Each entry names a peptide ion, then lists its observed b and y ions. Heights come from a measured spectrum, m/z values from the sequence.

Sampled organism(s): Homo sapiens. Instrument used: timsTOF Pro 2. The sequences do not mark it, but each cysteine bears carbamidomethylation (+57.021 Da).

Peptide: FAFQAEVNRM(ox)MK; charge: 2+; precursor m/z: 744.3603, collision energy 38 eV
366.181 22 b3
494.240 56 b4
565.277 54 b5
581.290 78 y4
694.320 73 b6
695.333 45 y5
793.388 72 b7
794.401 63 y6
907.431 100 b8
923.444 45 y7
994.481 62 y8
1063.532 66 b9
1122.539 43 y9

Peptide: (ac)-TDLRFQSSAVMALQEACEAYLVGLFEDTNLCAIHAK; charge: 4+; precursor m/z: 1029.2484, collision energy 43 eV
355.209 27 y3
539.330 71 y5
571.785 77 y10++
639.811 77 b11++
699.361 57 y6
709.840 72 y12++
794.893 45 y14++
812.445 54 y7
926.488 60 y8
977.469 28 b8
982.501 23 y17++
1018.020 100 y18++
1027.535 33 y9
1048.506 17 b9
1082.541 59 y19++
1142.562 35 y10
1162.556 54 y20++
1198.075 44 y21++
1262.596 65 y22++
1263.604 56 b22++
1326.625 48 y23++
1349.652 40 b12
1383.167 39 y24++
1418.673 90 y12
1418.686 50 y25++
1422.191 48 b25++
1588.779 33 y14
1590.794 26 b14

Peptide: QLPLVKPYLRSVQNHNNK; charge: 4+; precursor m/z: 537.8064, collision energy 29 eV
261.156 37 y2
339.203 27 b3
375.199 51 y3
605.326 73 y10++
626.300 45 y5
686.858 27 y11++
735.384 100 y12++
754.359 35 y6
761.959 47 b13++
799.432 42 y13++
818.980 42 b14++
848.966 46 y14++
905.508 21 y15++
954.034 75 y16++

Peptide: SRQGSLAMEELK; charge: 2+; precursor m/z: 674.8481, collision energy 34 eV
260.197 79 y2
389.239 62 y3
429.220 68 b4
516.253 58 b5
518.282 75 y4
649.323 75 y5
700.374 82 b7
720.360 63 y6
831.414 58 b8
960.457 78 b9
1089.499 100 b10
1105.556 18 y10
1202.583 90 b11

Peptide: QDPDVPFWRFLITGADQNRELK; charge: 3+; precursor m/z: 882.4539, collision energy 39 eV
244.093 89 b2
456.173 100 b4
487.257 35 y8++
555.241 67 b5
566.291 20 y10++
757.893 57 b12++
830.960 71 y14++
872.446 72 b15++
902.469 28 y7
973.506 56 y8
1030.528 26 y9
1046.060 55 y17++
1051.010 27 b18++
1095.595 43 y18++
1131.575 21 y10
1153.108 16 y19++
1201.634 31 y20++
1259.148 46 y21++
1514.779 6 b12

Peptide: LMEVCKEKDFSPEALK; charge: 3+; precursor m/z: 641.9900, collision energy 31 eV
245.132 36 b2
260.197 35 y2
279.168 25 y5++
331.234 29 y3
374.174 36 b3
473.243 25 b4
517.779 7 y9++
557.329 38 y5
567.270 24 b9++
582.301 17 y10++
640.804 12 b10++
644.361 27 y6
646.348 27 y11++
726.364 28 y12++
775.898 33 y13++
791.430 22 y7
797.368 32 b13++
840.419 100 y14++
890.411 22 b7
905.939 16 y15++
906.457 19 y8
1018.506 17 b8
1034.552 10 y9
1163.594 35 y10
1291.689 12 y11

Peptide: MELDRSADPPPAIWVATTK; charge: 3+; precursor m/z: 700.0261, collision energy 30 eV
261.090 36 b2
409.742 45 y7++
420.245 47 y4
459.703 54 b8++
493.787 37 y9++
508.229 32 b9++
519.314 29 y5
542.313 72 y10++
556.756 86 b10++
590.840 100 y11++
605.282 42 b11++
640.801 39 b12++
697.343 32 b13++
705.393 30 y6
803.372 41 b7
818.477 34 y7
862.952 59 y16++
889.514 30 y8
918.399 52 b8
919.494 38 y17++
976.483 56 b18++
986.567 37 y9
1015.451 45 b9
1083.620 34 y10
1180.672 5 y11
1280.594 18 b12
1295.699 42 y12

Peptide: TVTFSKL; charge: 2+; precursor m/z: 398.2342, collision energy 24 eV
260.197 39 y2
302.171 10 b3
347.229 44 y3
494.297 22 y4
595.345 100 y5
664.366 19 b6
694.413 30 y6

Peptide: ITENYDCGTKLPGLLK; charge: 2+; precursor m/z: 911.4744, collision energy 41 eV
458.225 63 b4
527.355 65 y5
621.288 66 b5
768.534 48 y7
896.345 41 b7
926.603 100 y9
1054.415 26 b9
1295.594 47 b11
1364.724 22 y12
1392.646 65 b12
1607.810 37 y14

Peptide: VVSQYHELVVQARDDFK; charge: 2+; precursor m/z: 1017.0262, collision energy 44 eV
714.357 62 b6
879.432 100 y7
978.500 64 y8
1055.552 92 b9
1282.679 58 b11